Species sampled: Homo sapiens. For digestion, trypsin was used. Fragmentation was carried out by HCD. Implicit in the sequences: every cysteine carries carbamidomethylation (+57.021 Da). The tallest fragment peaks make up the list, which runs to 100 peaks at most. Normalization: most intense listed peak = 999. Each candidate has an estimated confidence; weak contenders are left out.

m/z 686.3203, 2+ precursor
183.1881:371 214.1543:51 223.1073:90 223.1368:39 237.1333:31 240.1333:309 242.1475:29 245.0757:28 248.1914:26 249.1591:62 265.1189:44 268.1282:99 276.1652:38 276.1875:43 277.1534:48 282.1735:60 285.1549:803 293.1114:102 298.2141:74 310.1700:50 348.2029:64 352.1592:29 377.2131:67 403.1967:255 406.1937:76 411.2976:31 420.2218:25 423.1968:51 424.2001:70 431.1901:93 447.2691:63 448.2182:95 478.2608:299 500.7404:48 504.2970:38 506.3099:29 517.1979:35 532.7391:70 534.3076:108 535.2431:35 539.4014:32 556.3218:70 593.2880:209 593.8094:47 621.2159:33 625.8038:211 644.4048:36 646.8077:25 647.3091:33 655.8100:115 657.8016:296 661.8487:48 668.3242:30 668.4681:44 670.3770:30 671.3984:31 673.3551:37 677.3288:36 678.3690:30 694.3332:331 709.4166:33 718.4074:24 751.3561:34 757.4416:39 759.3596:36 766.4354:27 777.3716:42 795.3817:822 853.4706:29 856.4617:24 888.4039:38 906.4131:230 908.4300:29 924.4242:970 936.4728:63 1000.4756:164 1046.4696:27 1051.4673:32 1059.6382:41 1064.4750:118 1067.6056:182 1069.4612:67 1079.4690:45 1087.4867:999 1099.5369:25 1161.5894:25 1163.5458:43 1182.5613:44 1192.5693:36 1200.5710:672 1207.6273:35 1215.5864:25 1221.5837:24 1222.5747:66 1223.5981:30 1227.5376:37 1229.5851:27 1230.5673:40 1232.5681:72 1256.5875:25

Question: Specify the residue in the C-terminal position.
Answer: Arginine [R].

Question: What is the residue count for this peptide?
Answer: Peptide length = 11 residues.

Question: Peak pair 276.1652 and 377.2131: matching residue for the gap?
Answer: The observed gap, 101.0479, agrees with the residue mass of threonine (T), 101.0477.

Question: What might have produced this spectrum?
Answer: (carb)-QLYETTDTTTR
Match confidence: very high, 99%

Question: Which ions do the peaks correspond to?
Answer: {"249.1591": "LY-CO internal", "265.1189": "YE-CO internal", "268.1282": "b2-NH3", "276.1652": "y2", "277.1534": "LY internal", "285.1549": "b2", "293.1114": "YE internal", "377.2131": "y3", "406.1937": "LYE internal", "420.2218": "a3", "431.1901": "b3-NH3", "448.2182": "b3", "478.2608": "y4", "535.2431": "y9-H2O 2+", "593.2880": "y5", "694.3332": "y6", "777.3716": "y7-H2O", "795.3817": "y7", "906.4131": "y8-H2O", "924.4242": "y8", "1087.4867": "y9", "1182.5613": "y10-H2O", "1200.5710": "y10"}

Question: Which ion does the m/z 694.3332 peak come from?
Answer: What appears at m/z 694.3332 is y6, namely the last 6 residues (TDTTTR), charge 1+.

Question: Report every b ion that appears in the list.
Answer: b2 and b3.

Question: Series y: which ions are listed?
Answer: y2, y3, y4, y5, y6, y7, y8, y9 and y10.

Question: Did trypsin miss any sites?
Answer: Zero.